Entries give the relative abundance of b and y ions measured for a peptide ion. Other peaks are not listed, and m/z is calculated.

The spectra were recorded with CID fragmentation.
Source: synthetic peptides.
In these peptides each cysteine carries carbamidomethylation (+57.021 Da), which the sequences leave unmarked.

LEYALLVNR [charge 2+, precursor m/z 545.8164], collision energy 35
175.119; 3 [y1]
243.134; 43 [b2]
251.161; 1 [y4²⁺]
289.162; 27 [y2]
307.703; 1 [y5²⁺]
343.221; 1 [y6²⁺]
388.230; 68 [y3]
406.197; 17 [b3]
424.753; 16 [y7²⁺]
477.234; 23 [b4]
489.274; 2 [y8²⁺]
501.314; 73 [y4]
590.318; 36 [b5]
614.398; 46 [y5]
685.436; 32 [y6]
703.403; 41 [b6]
802.471; 19 [b7]
848.499; 100 [y7]
916.514; 3 [b8]
977.541; 2 [y8]

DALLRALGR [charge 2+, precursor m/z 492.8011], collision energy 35
175.119; 2 [y1]
187.071; 2 [b2]
232.140; 2 [y2]
285.174; 1 [b5²⁺]
286.685; 1 [y5²⁺]
300.155; 3 [b3]
343.227; 1 [y6²⁺]
345.224; 2 [y3]
377.235; 1 [b7²⁺]
399.769; 2 [y7²⁺]
405.745; 1 [b8²⁺]
413.239; 1 [b4]
416.262; 6 [y4]
435.288; 100 [y8²⁺]
569.341; 2 [b5]
572.363; 1 [y5]
640.378; 1 [b6]
685.447; 1 [y6]
753.462; 3 [b7]
798.531; 1 [y7]
810.483; 5 [b8]

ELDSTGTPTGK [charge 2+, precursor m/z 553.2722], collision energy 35
204.134; 5 [y2]
243.134; 7 [b2]
252.145; 1 [y5²⁺]
305.182; 2 [y3]
358.161; 2 [b3]
374.695; 1 [y8²⁺]
402.235; 100 [y4]
432.209; 3 [y9²⁺]
445.193; 4 [b4]
488.751; 1 [y10²⁺]
503.282; 16 [y5]
546.241; 4 [b5]
560.304; 30 [y6]
603.262; 3 [b6]
661.352; 24 [y7]
704.310; 9 [b7]
748.384; 16 [y8]
801.362; 1 [b8]
863.411; 27 [y9]
902.410; 2 [b9]
976.495; 1 [y10]

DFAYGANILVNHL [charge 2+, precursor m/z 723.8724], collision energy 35
263.103; 17 [b2]
269.161; 6 [y2]
334.140; 37 [b3]
383.204; 23 [y3]
447.264; 3 [y8²⁺]
475.775; 1 [y9²⁺]
482.272; 65 [y4]
497.203; 19 [b4]
554.225; 8 [b5]
557.306; 25 [y10²⁺]
592.825; 23 [y11²⁺]
595.356; 63 [y5]
625.262; 19 [b6]
658.325; 43 [b12²⁺]
666.359; 6 [y12²⁺]
708.440; 15 [y6]
739.305; 4 [b7]
822.483; 33 [y7]
852.389; 39 [b8]
893.520; 18 [y8]
950.542; 100 [y9]
965.473; 50 [b9]
1064.541; 23 [b10]
1113.605; 41 [y10]
1178.584; 3 [b11]
1184.642; 11 [y11]
1315.643; 1 [b12]
1331.711; 1 [y12]

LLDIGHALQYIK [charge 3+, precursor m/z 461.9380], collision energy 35
147.113; 1 [y1]
227.175; 41 [b2]
260.197; 1 [y2]
276.163; 1 [y4²⁺]
325.187; 2 [b6²⁺]
342.202; 9 [b3]
360.706; 1 [b7²⁺]
368.224; 1 [y6²⁺]
417.248; 2 [b8²⁺]
423.260; 4 [y3]
436.753; 3 [y7²⁺]
465.264; 3 [y8²⁺]
481.277; 1 [b9²⁺]
512.308; 1 [b5]
521.806; 30 [y9²⁺]
551.319; 3 [y4]
635.861; 100 [y11²⁺]
649.367; 1 [b6]
664.403; 3 [y5]
720.404; 1 [b7]
735.440; 6 [y6]
833.488; 1 [b8]
872.499; 1 [y7]
929.520; 2 [y8]
961.547; 1 [b9]
1124.610; 1 [b10]

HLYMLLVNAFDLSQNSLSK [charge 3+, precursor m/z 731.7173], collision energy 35
234.145; 13 [y2]
251.150; 3 [b2]
273.131; 1 [b4²⁺]
274.656; 2 [y5²⁺]
347.229; 9 [y3]
382.201; 1 [y7²⁺]
386.215; 8 [b6²⁺]
414.214; 2 [b3]
434.261; 18 [y4]
435.749; 10 [b7²⁺]
492.770; 13 [b8²⁺]
496.256; 5 [y9²⁺]
528.289; 81 [b9²⁺]
545.254; 16 [b4]
548.304; 25 [y5]
569.791; 11 [y10²⁺]
601.823; 42 [b10²⁺]
605.309; 8 [y11²⁺]
658.338; 32 [b5]
659.337; 41 [b11²⁺]
676.362; 27 [y6]
711.865; 8 [y13²⁺]
715.879; 100 [b12²⁺]
759.395; 26 [b13²⁺]
763.394; 44 [y7]
771.422; 34 [b6]
823.424; 22 [b14²⁺]
870.491; 44 [b7]
876.479; 13 [y8]
890.469; 6 [y16²⁺]
923.961; 14 [b16²⁺]
972.001; 32 [y17²⁺]
984.534; 11 [b8]
991.505; 46 [y9]
1024.020; 28 [b18²⁺]
1028.543; 1 [y18²⁺]
1055.571; 25 [b9]
1138.574; 15 [y10]
1202.639; 13 [b10]
1209.611; 3 [y11]
1317.666; 24 [b11]
1323.654; 5 [y12]
1422.722; 1 [y13]
1430.750; 4 [b12]
1517.782; 2 [b13]

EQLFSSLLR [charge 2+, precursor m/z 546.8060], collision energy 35
175.119; 7 [y1]
258.108; 6 [b2]
288.179; 47 [y5²⁺]
288.203; 47 [y2]
361.713; 2 [y6²⁺]
371.193; 6 [b3]
401.287; 13 [y3]
418.255; 9 [y7²⁺]
482.285; 2 [y8²⁺]
488.319; 38 [y4]
518.261; 16 [b4]
575.351; 100 [y5]
605.293; 4 [b5]
692.325; 2 [b6]
722.420; 54 [y6]
805.409; 3 [b7]
835.504; 30 [y7]
918.493; 3 [b8]
963.562; 1 [y8]

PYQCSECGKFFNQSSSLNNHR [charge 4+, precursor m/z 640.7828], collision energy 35
261.123; 17 [b2]
270.635; 4 [y4²⁺]
276.475; 1 [y7³⁺]
312.178; 5 [y2]
327.178; 6 [y5²⁺]
348.172; 2 [y9³⁺]
370.694; 10 [y6²⁺]
386.187; 2 [y10³⁺]
389.182; 21 [b3]
414.210; 14 [y7²⁺]
426.221; 16 [y3]
435.209; 4 [y11³⁺]
457.726; 7 [y8²⁺]
484.232; 4 [y12³⁺]
521.755; 7 [y9²⁺]
540.264; 57 [y4]
545.938; 9 [y14³⁺]
549.213; 33 [b4]
578.776; 32 [y10²⁺]
599.281; 33 [y15³⁺]
629.255; 100 [b10²⁺]
636.245; 1 [b5]
652.311; 10 [y11²⁺]
653.348; 27 [y5]
671.306; 10 [y17³⁺]
702.789; 15 [b11²⁺]
724.650; 72 [y18³⁺]
725.845; 24 [y12²⁺]
740.380; 43 [y6]
759.811; 14 [b12²⁺]
765.287; 17 [b6]
767.336; 100 [y19³⁺]
818.403; 19 [y14²⁺]
821.690; 82 [y20³⁺]
823.840; 29 [b13²⁺]
827.412; 49 [y7]
867.356; 11 [b14²⁺]
898.418; 12 [y15²⁺]
910.872; 4 [b15²⁺]
914.444; 28 [y8]
925.318; 5 [b7]
954.388; 10 [b16²⁺]
962.940; 6 [y16²⁺]
982.339; 4 [b8]
1006.456; 17 [y17²⁺]
1042.502; 2 [y9]
1067.952; 1 [b18²⁺]
1086.471; 3 [y18²⁺]
1110.434; 6 [b9]
1124.973; 1 [b19²⁺]
1156.545; 1 [y10]
1193.502; 1 [b20²⁺]
1257.503; 1 [b10]
1404.571; 2 [b11]
1646.673; 1 [b13]

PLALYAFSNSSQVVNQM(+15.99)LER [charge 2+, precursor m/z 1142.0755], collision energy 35
395.265; 7 [b4]
417.246; 12 [y3]
558.329; 12 [b5]
564.281; 14 [y4]
610.309; 3 [y10²⁺]
629.366; 27 [b6]
692.340; 14 [y5]
754.362; 1 [y13²⁺]
776.434; 27 [b7]
806.383; 100 [y6]
863.415; 9 [y15²⁺]
863.466; 9 [b8]
905.451; 70 [y7]
977.509; 22 [b9]
1001.489; 8 [y17²⁺]
1004.519; 54 [y8]
1064.541; 15 [b10]
1093.549; 20 [y19²⁺]
1132.578; 19 [y9]
1151.573; 4 [b11]
1219.610; 35 [y10]
1279.632; 16 [b12]
1306.642; 30 [y11]
1378.700; 34 [b13]
1420.685; 28 [y12]
1477.769; 49 [b14]
1507.717; 56 [y13]
1591.812; 14 [b15]
1654.785; 32 [y14]
1719.870; 10 [b16]
1725.823; 28 [y15]
1866.906; 5 [b17]
1888.886; 10 [y16]
1979.990; 2 [b18]

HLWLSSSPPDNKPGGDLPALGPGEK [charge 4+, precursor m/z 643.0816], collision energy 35
219.118; 1 [b3²⁺]
244.129; 1 [y5²⁺]
251.150; 1 [b2]
276.155; 1 [y2]
300.671; 1 [y6²⁺]
319.176; 1 [b5²⁺]
333.177; 1 [y3]
336.190; 1 [y7²⁺]
362.692; 1 [b6²⁺]
384.716; 10 [y8²⁺]
406.208; 1 [b7²⁺]
430.230; 1 [y4]
437.230; 1 [b3]
441.258; 1 [y9²⁺]
445.914; 4 [y14³⁺]
454.735; 1 [b8²⁺]
454.898; 1 [b12³⁺]
487.249; 5 [b13³⁺]
487.251; 5 [y5]
503.261; 1 [b9²⁺]
506.256; 1 [b14³⁺]
522.270; 2 [y16³⁺]
525.263; 1 [b15³⁺]
527.282; 1 [y11²⁺]
550.314; 4 [b4]
554.621; 2 [y17³⁺]
555.793; 1 [y12²⁺]
560.775; 1 [b10²⁺]
563.606; 2 [b16³⁺]
586.972; 100 [y18³⁺]
600.335; 4 [y6]
601.300; 6 [b17³⁺]
604.320; 1 [y13²⁺]
615.983; 10 [y19³⁺]
617.796; 1 [b11²⁺]
633.651; 12 [b18³⁺]
637.346; 1 [b5]
657.330; 1 [b19³⁺]
671.372; 1 [y7]
681.844; 1 [b12²⁺]
711.699; 1 [y22³⁺]
724.378; 4 [b6]
725.388; 3 [y15²⁺]
730.370; 1 [b13²⁺]
746.383; 1 [b22³⁺]
758.881; 1 [b14²⁺]
768.425; 8 [y8]
773.725; 1 [y23³⁺]
782.902; 1 [y16²⁺]
787.392; 2 [b15²⁺]
811.410; 20 [b7]
811.420; 20 [y24³⁺]
831.428; 35 [y17²⁺]
844.905; 6 [b16²⁺]
879.955; 32 [y18²⁺]
881.509; 5 [y9]
901.447; 12 [b17²⁺]
908.462; 1 [b8]
923.471; 2 [y19²⁺]
966.987; 1 [y20²⁺]
996.536; 1 [y10]
1005.515; 1 [b9]
1010.503; 1 [y21²⁺]
1042.034; 1 [b20²⁺]
1053.557; 1 [y11]
1067.045; 1 [y22²⁺]
1070.545; 1 [b21²⁺]
1110.579; 1 [y12]
1119.071; 1 [b22²⁺]
1120.542; 1 [b10]
1147.582; 1 [b23²⁺]
1207.632; 1 [y13]
1234.585; 1 [b11]

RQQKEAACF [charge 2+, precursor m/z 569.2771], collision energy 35
166.086; 1 [y1]
271.164; 3 [b4²⁺]
285.167; 14 [b2]
326.117; 66 [y2]
335.685; 1 [b5²⁺]
363.168; 1 [y6²⁺]
371.204; 4 [b6²⁺]
397.154; 15 [y3]
406.722; 19 [b7²⁺]
413.226; 37 [b3]
427.197; 1 [y7²⁺]
468.191; 5 [y4]
486.738; 45 [b8²⁺]
491.227; 1 [y8²⁺]
541.320; 40 [b4]
597.234; 5 [y5]
670.363; 43 [b5]
725.329; 7 [y6]
741.400; 45 [b6]
812.437; 100 [b7]
853.387; 1 [y7]
972.468; 1 [b8]
981.446; 1 [y8]

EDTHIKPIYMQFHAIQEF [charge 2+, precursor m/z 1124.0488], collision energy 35
423.187; 2 [y3]
483.183; 9 [b4]
536.271; 2 [y4]
596.267; 34 [b5]
607.309; 3 [y5]
614.805; 7 [b10²⁺]
724.362; 9 [b6]
744.367; 18 [y6]
752.369; 4 [b12²⁺]
762.371; 14 [y12²⁺]
820.898; 6 [b13²⁺]
821.415; 6 [b7]
826.419; 1 [y13²⁺]
856.417; 22 [b14²⁺]
882.961; 2 [y14²⁺]
891.436; 14 [y7]
912.959; 33 [b15²⁺]
934.499; 9 [b8]
951.490; 7 [y15²⁺]
976.988; 49 [b16²⁺]
1002.014; 100 [y16²⁺]
1019.495; 7 [y8]
1041.509; 68 [b17²⁺]
1059.527; 17 [y17²⁺]
1097.563; 9 [b9]
1150.535; 8 [y9]
1228.603; 8 [b10]
1313.598; 7 [y10]
1356.662; 11 [b11]
1426.682; 1 [y11]
1503.730; 18 [b12]
1523.735; 100 [y12]
1640.789; 19 [b13]
1651.830; 48 [y13]
1711.826; 13 [b14]
1764.914; 8 [y14]
1824.910; 15 [b15]
1901.973; 1 [y15]

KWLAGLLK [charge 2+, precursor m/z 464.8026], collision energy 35
147.113; 3 [y1]
215.655; 1 [y4²⁺]
251.173; 1 [y5²⁺]
260.197; 3 [y2]
307.715; 1 [y6²⁺]
315.182; 3 [b2]
335.208; 1 [b6²⁺]
373.281; 1 [y3]
400.755; 2 [y7²⁺]
428.266; 2 [b3]
430.302; 4 [y4]
499.303; 1 [b4]
501.340; 10 [y5]
556.324; 1 [b5]
614.424; 41 [y6]
669.408; 6 [b6]
782.492; 15 [b7]
800.503; 100 [y7]

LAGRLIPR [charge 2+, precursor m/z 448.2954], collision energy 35
175.119; 21 [y1]
185.128; 11 [b2]
242.150; 3 [b3]
256.171; 4 [b5²⁺]
272.172; 47 [y2]
312.713; 1 [b6²⁺]
327.724; 4 [y5²⁺]
356.235; 14 [y6²⁺]
361.240; 4 [b7²⁺]
385.256; 19 [y3]
391.753; 15 [y7²⁺]
398.251; 25 [b4]
498.340; 52 [y4]
511.335; 15 [b5]
624.419; 100 [b6]
654.441; 1 [y5]
711.462; 4 [y6]
721.472; 17 [b7]
782.500; 1 [y7]